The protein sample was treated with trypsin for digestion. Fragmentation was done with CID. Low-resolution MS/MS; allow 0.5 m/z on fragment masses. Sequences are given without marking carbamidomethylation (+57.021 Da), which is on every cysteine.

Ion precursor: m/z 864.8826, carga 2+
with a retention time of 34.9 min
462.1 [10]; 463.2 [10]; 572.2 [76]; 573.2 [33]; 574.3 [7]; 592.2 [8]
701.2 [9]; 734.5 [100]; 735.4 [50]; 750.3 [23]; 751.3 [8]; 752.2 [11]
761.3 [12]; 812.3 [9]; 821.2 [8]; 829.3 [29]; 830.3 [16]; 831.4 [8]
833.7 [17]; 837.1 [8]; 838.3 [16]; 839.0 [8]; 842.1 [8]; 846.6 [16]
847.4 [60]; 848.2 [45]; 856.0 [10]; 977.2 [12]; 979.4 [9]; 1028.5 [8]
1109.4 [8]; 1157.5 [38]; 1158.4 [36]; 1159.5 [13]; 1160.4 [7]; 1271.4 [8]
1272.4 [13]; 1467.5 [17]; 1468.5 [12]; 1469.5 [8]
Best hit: TCPVYENICTSQEK (0.90)
Modified residues: only the fixed ones | Calculated mass: 1727.7495 Da | Explained intensity: 28% | Measured neutral mass: 1727.751 Da
Marked peaks: 592.2 (y5), 752.2 (y6), 979.4 (y8), 1271.4 (y10), 1467.5 (y12), 734.5 (y12^2), 750.3 (b6), 977.2 (b8), 1109.4 (a9), 856.0 (prec-18^2), 751.3 (b6 iso1), 1468.5 (y12 iso1)